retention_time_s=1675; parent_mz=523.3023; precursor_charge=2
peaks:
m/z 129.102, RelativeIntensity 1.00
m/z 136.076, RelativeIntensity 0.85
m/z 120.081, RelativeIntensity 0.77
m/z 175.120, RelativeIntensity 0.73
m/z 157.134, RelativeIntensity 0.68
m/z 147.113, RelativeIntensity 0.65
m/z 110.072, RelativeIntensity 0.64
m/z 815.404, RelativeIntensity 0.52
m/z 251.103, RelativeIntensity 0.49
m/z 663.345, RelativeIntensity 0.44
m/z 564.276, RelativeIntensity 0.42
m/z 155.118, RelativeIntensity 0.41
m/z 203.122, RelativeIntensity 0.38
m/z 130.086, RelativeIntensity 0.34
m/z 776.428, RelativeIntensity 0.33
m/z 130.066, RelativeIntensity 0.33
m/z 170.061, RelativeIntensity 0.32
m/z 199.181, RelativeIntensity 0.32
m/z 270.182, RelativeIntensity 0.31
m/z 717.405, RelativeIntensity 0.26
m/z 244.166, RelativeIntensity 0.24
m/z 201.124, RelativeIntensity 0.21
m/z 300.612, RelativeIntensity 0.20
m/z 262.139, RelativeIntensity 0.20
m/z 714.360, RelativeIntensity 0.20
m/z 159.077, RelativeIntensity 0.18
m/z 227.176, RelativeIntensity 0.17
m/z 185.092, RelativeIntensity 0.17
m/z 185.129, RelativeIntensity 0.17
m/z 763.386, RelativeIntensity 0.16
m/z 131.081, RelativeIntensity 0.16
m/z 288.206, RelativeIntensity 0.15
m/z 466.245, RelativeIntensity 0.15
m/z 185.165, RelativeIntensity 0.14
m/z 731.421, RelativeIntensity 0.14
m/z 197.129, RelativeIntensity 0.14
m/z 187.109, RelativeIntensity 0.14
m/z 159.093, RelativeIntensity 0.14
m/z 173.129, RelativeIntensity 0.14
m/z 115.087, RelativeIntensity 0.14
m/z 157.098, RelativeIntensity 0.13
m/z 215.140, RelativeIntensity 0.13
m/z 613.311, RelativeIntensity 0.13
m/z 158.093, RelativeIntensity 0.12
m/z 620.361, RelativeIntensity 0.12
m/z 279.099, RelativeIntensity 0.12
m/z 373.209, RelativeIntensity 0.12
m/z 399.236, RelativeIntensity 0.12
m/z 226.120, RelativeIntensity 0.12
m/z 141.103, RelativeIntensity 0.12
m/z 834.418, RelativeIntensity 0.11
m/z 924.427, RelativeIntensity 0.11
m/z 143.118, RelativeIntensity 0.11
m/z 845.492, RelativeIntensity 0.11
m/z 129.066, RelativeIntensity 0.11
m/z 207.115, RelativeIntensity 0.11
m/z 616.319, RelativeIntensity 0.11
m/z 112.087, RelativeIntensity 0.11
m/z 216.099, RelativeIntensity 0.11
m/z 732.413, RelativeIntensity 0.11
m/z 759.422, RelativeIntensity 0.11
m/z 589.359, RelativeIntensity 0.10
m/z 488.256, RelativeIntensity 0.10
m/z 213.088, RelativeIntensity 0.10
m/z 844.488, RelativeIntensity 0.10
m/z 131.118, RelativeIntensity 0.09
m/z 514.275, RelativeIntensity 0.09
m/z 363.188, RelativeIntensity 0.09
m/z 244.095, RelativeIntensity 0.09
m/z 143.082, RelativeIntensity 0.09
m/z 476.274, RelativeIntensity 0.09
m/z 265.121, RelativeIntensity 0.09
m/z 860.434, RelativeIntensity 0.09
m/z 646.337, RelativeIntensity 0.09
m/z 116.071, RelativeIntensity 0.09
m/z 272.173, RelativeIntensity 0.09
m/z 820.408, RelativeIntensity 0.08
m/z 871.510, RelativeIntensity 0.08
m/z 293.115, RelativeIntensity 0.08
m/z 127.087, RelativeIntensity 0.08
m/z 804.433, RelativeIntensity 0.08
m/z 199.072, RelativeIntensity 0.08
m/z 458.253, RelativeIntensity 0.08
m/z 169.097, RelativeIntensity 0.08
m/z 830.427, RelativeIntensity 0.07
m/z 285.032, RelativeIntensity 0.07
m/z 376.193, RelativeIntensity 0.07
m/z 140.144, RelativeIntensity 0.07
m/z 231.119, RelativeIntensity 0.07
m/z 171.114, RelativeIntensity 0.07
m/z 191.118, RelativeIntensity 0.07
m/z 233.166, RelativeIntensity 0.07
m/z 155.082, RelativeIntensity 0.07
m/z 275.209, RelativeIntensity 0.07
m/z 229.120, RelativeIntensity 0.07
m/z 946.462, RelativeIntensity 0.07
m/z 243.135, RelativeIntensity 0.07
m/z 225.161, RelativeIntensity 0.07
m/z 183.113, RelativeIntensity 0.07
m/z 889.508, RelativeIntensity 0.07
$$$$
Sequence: GVILVSTSNR
Estimated confidence: very strong, 99%
Mass error: -2.6 ppm
Bonds covered: 6 of 9
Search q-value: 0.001
Precursor neutral mass: 1044.590 Da
Ions assigned:
immonium R-NH3: 112.087
a2: 129.102
b2: 157.098
y1-NH3: 158.093
y1: 175.120
b3: 270.182
y3: 376.193
y5: 564.276
y6: 663.345
y7: 776.428
y8-H2O: 871.510
y8: 889.508

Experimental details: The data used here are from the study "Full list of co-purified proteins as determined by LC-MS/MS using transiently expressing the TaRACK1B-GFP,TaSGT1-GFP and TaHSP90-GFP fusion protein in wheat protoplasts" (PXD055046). Species: Triticum aestivum. Protoplasts harvested 16 h after transfection, lysed, immunoprecipitated on beads, glycine elution; SDS lysis, overnight trypsin digestion, C18 desalting; nanoLC (Easy nLC) Q Exactive LC-MS/MS, data-dependent acquisition. Sample details: material: protoplasts; genotype: transient expression of TaSGT1-GFP; treatment: bait TaSGT1-GFP; time: 16 h after transfection; extract: immunoprecipitation eluate. Enzymatic digestion was performed using trypsin. Peptide fragmentation: HCD.